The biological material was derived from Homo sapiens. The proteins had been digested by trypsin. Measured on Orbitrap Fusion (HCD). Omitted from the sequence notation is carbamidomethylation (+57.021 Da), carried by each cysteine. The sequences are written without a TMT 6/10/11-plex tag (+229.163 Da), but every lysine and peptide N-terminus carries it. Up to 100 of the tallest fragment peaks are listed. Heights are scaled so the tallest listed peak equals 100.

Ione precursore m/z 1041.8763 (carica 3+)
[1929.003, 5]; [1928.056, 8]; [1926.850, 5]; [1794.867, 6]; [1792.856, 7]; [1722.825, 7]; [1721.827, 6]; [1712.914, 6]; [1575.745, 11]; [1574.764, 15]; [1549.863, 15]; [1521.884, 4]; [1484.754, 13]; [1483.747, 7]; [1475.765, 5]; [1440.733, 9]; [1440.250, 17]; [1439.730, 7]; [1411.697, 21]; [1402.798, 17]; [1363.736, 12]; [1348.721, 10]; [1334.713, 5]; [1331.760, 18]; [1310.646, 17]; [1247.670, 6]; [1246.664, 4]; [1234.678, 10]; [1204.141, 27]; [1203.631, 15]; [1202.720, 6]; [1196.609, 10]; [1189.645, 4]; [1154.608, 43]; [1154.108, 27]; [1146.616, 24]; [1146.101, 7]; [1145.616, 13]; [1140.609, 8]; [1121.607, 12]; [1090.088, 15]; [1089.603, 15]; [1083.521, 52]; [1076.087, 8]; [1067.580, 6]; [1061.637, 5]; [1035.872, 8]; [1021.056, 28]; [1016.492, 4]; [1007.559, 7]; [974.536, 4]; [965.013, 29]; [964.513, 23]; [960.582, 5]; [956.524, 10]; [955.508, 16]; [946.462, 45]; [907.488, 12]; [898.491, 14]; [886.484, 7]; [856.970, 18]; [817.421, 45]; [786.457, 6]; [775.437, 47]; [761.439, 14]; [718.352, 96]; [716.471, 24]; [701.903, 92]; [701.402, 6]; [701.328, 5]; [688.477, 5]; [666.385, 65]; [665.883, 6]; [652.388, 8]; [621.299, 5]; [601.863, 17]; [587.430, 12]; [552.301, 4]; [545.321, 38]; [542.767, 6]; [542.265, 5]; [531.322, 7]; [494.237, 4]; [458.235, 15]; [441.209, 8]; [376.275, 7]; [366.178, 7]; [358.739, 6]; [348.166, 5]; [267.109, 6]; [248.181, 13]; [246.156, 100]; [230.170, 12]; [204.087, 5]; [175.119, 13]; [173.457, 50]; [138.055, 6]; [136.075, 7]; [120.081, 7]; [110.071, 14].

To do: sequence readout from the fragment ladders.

The precursor's neutral mass is 3122.607 Da, given m/z 1041.8763 and charge 3+.

y ladder, read from the C-terminal end, beginning with water plus a proton (19.018):
y1 175.119: +156.101 = R
y2 246.156: +71.037 = A
y4 458.235: +212.079 = a gap, perhaps D + P
y5 621.299: +163.064 = Y
y6 718.352: +97.053 = P
y7 817.421: +99.069 = V
y8 946.462: +129.041 = E
y9 1083.521: +137.059 = H
y10 1196.609: +113.088 = L/I
y11 1310.646: +114.037 = N
y12 1411.697: +101.051 = T
y13 1574.764: +163.067 = Y
y14 1721.827: +147.063 = F
y15 1792.856: +71.029 = A
From the end of the y ladder to the whole peptide (MH+): 1330.76 = a gap that this step does not resolve

b ladder (N-terminus first), start = proton (1.007):
b1 587.430: +586.423 = K(+229.16) with the terminal +229.16
b2 716.471: +129.041 = E
b ion 1202.720: +486.249 = a gap that this step does not resolve
b ion 1331.760: +129.040 = E
b ion 1402.798: +71.038 = A
b ion 1549.863: +147.065 = F
b ion 1712.914: +163.051 = Y

These singly charged ions give only part of the sequence: KE[486.249]EAFYTNLHEVPY[212.079]AR. Read L as L or I.

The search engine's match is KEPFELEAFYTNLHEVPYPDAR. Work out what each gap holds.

PFEL accounts for the 486.249 gap (calc. 486.248).
PD accounts for the 212.079 gap (calc. 212.080).
Peptide mass: 3122.612 Da (calculated).

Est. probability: 0.99
Fragment ions: {"y1 +R": 175.119, "y2 +A": 246.156, "y4 +PD": 458.235, "y5 +Y": 621.299, "y6 +P": 718.352, "y7 +V": 817.421, "y8 +E": 946.462, "y9 +H": 1083.521, "y9 2+": 542.265, "y10 +L": 1196.609, "y11 +N": 1310.646, "y12 +T": 1411.697, "y13 +Y": 1574.764, "y14 +F": 1721.827, "y15 +A": 1792.856, "b1 +K": 587.430, "b2 +E": 716.471, "b2 2+": 358.739, "b5 2+ +PFE": 545.321, "b6 +L": 1202.720, "b6 2+": 601.863, "b7 +E": 1331.760, "b7 2+": 666.385, "b8 +A": 1402.798, "b8 2+": 701.903, "b9 +F": 1549.863, "b9 2+": 775.437, "b10 +Y": 1712.914, "b10 2+": 856.970, "b11 2+ +T": 907.488, "b12 2+ +N": 964.513, "b13 2+ +L": 1021.056, "b15 2+ +HE": 1154.108, "b16 2+ +V": 1203.631, "b20 2+": 1439.730, "y4-NH3": 441.209, "y6-NH3": 701.328, "b11-H2O 2+": 898.491, "b12-H2O 2+": 955.508, "a2": 688.477, "prec-H2O 3+": 1035.872, "int HE": 267.109, "int HEV-H2O": 348.166, "int HEV": 366.178, "int NLHE": 494.237, "immonium H": 110.071, "immonium F": 120.081, "immonium Y": 136.075, "intact tag": 230.170, "y9 2+ isotope": 542.767, "b12 2+ isotope": 965.013, "b15 2+ isotope": 1154.608, "b16 2+ isotope": 1204.141, "y14 isotope": 1722.825}